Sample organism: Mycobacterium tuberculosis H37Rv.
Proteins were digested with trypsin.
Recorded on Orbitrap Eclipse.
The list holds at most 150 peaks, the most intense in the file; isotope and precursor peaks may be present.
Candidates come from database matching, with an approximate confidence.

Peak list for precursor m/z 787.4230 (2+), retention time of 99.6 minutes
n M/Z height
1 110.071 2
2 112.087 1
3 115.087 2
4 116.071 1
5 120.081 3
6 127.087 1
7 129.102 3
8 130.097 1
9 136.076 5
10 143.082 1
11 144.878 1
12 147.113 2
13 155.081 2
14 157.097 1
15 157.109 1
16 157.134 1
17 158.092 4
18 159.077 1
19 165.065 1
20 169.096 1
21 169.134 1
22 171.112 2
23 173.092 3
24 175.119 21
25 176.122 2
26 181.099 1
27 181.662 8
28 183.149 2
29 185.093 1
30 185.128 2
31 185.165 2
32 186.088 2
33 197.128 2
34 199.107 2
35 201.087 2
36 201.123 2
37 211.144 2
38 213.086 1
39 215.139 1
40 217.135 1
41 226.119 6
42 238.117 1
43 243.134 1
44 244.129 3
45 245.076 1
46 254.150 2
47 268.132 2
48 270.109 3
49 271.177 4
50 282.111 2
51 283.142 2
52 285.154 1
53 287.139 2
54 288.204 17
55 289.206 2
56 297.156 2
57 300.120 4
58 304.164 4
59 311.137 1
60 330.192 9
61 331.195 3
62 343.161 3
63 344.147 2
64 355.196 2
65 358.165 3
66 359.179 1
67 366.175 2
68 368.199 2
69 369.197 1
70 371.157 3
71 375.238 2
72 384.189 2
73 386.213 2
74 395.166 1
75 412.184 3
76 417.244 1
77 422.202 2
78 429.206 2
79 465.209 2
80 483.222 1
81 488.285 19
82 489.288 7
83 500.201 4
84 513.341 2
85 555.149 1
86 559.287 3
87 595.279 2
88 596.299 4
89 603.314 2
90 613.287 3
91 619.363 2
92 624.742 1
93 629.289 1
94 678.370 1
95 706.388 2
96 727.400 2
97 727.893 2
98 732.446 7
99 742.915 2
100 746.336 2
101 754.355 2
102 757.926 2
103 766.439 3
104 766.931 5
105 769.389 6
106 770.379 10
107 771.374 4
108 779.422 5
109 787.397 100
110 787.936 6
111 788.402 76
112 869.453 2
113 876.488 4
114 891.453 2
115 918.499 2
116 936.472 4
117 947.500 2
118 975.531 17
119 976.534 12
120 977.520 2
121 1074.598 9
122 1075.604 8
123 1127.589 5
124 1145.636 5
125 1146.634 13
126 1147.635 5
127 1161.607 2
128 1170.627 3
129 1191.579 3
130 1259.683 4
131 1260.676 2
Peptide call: AATANAVGADLMISLR (very high)
Chemical formula: C66H116N20O22S
Theoretical neutral mass: 1572.8294 Da
Error: +1.3 ppm
Share of listed intensity explained: 24%
Cleavages seen: 12 of 15
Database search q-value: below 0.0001
Protein: N-acetylmuramoyl-L-alanine amidase CwlM (cwlM, L7N653)
Organism: Mycobacterium tuberculosis
Order not fixed by the main ion series: A9-D10, M12-I13
Peak annotations: 175.119 y1, 288.204 y2, 375.238 y3, 619.363 y5, 732.446 y6, 918.499 y8, 975.531 y9, 1074.598 y10, 1145.636 y11, 1259.683 y12, 143.082 b2, 244.129 b3, 429.206 b5, 157.109 y1-H2O, 158.092 y1-NH3, 271.177 y2-NH3, 226.119 b3-H2O, 297.156 b4-H2O, 412.184 b5-NH3, 483.222 b6-NH3, 115.087 a2, 285.154 internal NAV, 343.161 internal VGAD, 112.087 imm R-NH3, 176.122 y1 iso1, 289.206 y2 iso1, 976.534 y9 iso1, 1075.604 y10 iso1, 1260.676 y12 iso1